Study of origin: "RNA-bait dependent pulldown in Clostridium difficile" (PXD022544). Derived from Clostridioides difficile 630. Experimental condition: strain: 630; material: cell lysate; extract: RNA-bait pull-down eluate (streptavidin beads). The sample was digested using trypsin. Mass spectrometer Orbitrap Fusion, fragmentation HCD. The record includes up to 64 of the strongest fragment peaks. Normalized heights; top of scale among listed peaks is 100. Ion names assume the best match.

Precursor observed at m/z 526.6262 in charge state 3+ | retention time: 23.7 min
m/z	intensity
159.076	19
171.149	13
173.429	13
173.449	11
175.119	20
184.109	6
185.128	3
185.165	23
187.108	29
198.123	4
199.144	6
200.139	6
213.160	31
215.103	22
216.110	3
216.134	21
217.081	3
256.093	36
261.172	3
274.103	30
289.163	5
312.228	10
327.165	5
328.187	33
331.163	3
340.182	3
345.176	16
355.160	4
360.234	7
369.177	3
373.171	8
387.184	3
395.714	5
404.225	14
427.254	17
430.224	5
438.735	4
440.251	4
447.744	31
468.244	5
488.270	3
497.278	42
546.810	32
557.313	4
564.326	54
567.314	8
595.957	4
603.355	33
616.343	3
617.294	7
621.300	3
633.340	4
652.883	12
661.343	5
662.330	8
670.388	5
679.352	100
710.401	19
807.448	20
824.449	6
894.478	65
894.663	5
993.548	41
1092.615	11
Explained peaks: 175.12 = y1 +R, 360.23 = y3 +GK, 564.33 = y5 +GF, 679.35 = y6 +N[Deamidated], 340.18 = y6^2, 807.45 = y7 +K, 404.23 = y7^2, 894.48 = y8 +S, 447.74 = y8^2, 993.55 = y9 +V, 497.28 = y9^2, 1092.62 = y10 +V, 546.81 = y10^2, 603.36 = y11^2 +L, 652.88 = y12^2 +V, 710.40 = y13^2 +D, 159.08 = b2 +GT, 274.10 = b3 +D, 373.17 = b4 +V, 662.33 = y6-17, 395.71 = y7-17^2, 438.74 = y8-18^2, 488.27 = y9-18^2, 256.09 = b3-18, 355.16 = b4-18, 468.24 = b5-18, 567.31 = b6-18, 345.18 = a4, 171.15 = internal-VV-28, 185.17 = internal-VL-28, 187.11 = internal-VS, 198.12 = internal-SK-18, 199.14 = internal-VV, 213.16 = internal-VL, 215.10 = internal-DV, 216.13 = internal-SK, 217.08 = internal-TD, 312.23 = internal-VLV, 328.19 = internal-DVL, 331.16 = internal-SKN[Deamidated], 427.25 = internal-DVLV
Likeliest peptide: GTDVLVVSKN[Deamidated]GFGKR
Confidence: 0.99
Modified residues: deamidation on N10; Elemental formula: C69H116N20O22; Calculated mass: 1576.8573 Da; Mass error: -0.3 ppm; Share of listed intensity explained: 88%; Bond coverage: 11 of 14; From protein: DNA gyrase subunit A (gyrA, Q18C90); Species: Clostridioides difficile; Observed mass: 1576.857 Da